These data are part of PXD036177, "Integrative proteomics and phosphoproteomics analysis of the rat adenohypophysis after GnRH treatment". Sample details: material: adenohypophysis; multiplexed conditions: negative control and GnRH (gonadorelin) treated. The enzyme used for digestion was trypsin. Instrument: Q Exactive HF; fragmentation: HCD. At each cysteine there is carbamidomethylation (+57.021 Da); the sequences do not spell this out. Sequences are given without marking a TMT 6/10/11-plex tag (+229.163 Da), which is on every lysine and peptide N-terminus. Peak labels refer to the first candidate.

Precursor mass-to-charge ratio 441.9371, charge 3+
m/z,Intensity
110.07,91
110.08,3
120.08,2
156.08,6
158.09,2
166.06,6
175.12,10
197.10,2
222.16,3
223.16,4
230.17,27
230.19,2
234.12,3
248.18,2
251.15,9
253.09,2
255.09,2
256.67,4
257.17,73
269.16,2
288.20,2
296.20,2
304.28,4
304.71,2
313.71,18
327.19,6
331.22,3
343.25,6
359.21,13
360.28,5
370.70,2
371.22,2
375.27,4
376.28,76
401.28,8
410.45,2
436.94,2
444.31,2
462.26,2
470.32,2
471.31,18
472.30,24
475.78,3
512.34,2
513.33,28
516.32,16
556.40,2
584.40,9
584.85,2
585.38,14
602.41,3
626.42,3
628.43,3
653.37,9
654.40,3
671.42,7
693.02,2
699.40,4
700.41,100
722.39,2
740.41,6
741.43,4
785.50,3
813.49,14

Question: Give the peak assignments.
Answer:
175.12,y1
288.20,y2
401.28,y3
516.32,y4
653.37,y5
327.19,y5^2
740.41,y6
370.70,y6^2
343.25,b1
471.31,b2
584.40,b3
671.42,b4
462.26,b6^2
158.09,y1-NH3
722.39,y6-H2O
654.40,b4-NH3
556.40,a3
110.07,imm(H)
230.17,tag ion

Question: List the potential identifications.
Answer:
* LQLSHDLLR (prob. 99%)
Apparently also in the isolation window: ELLDLHK (3+), giving y1 376.28, b2 472.30, y2 513.33, b3 585.38, y3 626.42, b4 700.41, b5 813.49